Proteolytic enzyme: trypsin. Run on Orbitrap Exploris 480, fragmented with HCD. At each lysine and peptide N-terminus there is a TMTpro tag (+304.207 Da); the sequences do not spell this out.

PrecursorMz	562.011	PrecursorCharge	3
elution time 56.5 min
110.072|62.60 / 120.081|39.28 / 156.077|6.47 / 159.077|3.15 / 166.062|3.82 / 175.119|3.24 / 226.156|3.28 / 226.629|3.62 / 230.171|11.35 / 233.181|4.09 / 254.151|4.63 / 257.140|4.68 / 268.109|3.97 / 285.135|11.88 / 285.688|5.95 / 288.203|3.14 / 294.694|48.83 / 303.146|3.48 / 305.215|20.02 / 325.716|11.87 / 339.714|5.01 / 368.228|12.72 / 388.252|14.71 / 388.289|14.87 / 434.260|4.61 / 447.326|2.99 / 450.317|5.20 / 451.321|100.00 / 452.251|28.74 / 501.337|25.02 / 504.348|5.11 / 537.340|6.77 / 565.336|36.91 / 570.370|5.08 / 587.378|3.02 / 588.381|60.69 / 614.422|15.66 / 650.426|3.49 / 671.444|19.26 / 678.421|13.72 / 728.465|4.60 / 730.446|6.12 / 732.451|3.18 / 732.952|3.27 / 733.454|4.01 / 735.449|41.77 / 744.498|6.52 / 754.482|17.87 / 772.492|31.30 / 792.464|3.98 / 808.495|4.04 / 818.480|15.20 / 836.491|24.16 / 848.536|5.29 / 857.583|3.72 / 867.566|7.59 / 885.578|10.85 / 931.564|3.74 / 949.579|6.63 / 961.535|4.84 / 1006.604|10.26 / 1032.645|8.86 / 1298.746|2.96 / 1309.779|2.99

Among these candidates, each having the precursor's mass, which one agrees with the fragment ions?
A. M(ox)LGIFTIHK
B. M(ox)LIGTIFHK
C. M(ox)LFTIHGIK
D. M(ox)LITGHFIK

(B)

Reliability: 99%
Explained peaks:
110.072: imm. H
120.081: imm. F
159.077: int GT
257.140: int FH-CO
285.135: int FH
294.694: y2++
305.215: tag ion
368.228: y3++
451.321: y1
452.251: b1
501.337: b2-CH4SO
537.340: a2
565.336: b2
570.370: y2-H2O
588.381: y2
614.422: b3-CH4SO
650.426: a3
671.444: b4-CH4SO
678.421: b3
735.449: b4
772.492: b5-CH4SO
808.495: a5
818.480: b5-H2O
836.491: b5
848.536: y4
885.578: b6-CH4SO
931.564: b6-H2O
949.579: b6
1006.604: y6
1032.645: b7-CH4SO